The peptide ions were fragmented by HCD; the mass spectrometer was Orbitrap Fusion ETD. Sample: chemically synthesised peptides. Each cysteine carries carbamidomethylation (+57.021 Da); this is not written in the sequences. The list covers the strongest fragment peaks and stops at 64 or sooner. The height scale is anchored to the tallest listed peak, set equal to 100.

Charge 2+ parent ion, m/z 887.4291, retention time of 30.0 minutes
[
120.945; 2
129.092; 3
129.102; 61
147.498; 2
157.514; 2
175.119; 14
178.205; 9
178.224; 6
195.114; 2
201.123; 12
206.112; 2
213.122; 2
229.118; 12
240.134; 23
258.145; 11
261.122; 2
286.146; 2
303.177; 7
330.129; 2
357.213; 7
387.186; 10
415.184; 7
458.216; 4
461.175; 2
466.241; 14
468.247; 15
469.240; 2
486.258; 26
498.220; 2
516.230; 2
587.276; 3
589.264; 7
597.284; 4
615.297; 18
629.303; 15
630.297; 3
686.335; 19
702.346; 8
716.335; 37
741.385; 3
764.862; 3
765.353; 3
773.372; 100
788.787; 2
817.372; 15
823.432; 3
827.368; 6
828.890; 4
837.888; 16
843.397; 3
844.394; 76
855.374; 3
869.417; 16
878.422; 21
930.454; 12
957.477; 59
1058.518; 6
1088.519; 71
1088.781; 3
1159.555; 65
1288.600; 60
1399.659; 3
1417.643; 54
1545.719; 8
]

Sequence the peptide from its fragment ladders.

The 2+ precursor ion, m/z 887.4291, has neutral mass 1772.844 Da.

y ions read from the C-terminal end; the starting point is water plus a proton (19.018):
y1 175.119: +156.101 = R
y2 303.177: +128.058 = Q
y3 466.241: +163.064 = Y
y4 629.303: +163.062 = Y
y5 716.335: +87.032 = S
y6 844.394: +128.059 = Q
y7 957.477: +113.083 = L/I
y8 1088.519: +131.042 = M
y9 1159.555: +71.036 = A
y10 1288.600: +129.045 = E
y11 1417.643: +129.043 = E
The gap from the last y ion to the whole peptide (MH+) is 356.21, which corresponds to residues left unassigned

From a start of one proton (1.007), the b ions read from the N-terminal end:
b2 229.118: +228.111 = possibly D + L/I, or E + V, or M + P
b3 357.213: +128.095 = K
b4 486.258: +129.045 = E
b5 615.297: +129.039 = E
b6 686.335: +71.038 = A
b7 817.372: +131.037 = M
b8 930.454: +113.082 = L/I
b9 1058.518: +128.064 = Q

That gives <gap 228.111>KEEAMLQSYYQR; these steps do not settle the rest. L is written for L/I.

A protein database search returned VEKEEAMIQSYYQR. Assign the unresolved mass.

- VE: calculated 228.111, observed 228.111
Calculated mass 1772.840 Da; observed 1772.844 Da.

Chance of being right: 99%
Identified fragments:
  175.119 y1
  201.123 a2
  229.118 b2
  240.134 internal EK-H2O
  258.145 internal EK
  303.177 y2
  330.129 internal EEA
  357.213 b3
  387.186 internal EKE
  461.175 internal EEAM
  466.241 y3
  468.247 b4-H2O
  486.258 b4
  516.230 internal EKEE
  597.284 b5-H2O
  615.297 b5
  629.303 y4
  630.297 y4 M+1
  686.335 b6
  716.335 y5
  764.862 y12-NH3(2+)
  765.353 y12-NH3(2+) M+1
  773.372 y12(2+)
  817.372 b7
  827.368 y6-NH3
  828.890 y13-H2O(2+)
  837.888 y13(2+)
  844.394 y6
  878.422 p-H2O(2+)
  930.454 b8
  957.477 y7
  1058.518 b9
  1088.519 y8
  1159.555 y9
  1288.600 y10
  1417.643 y11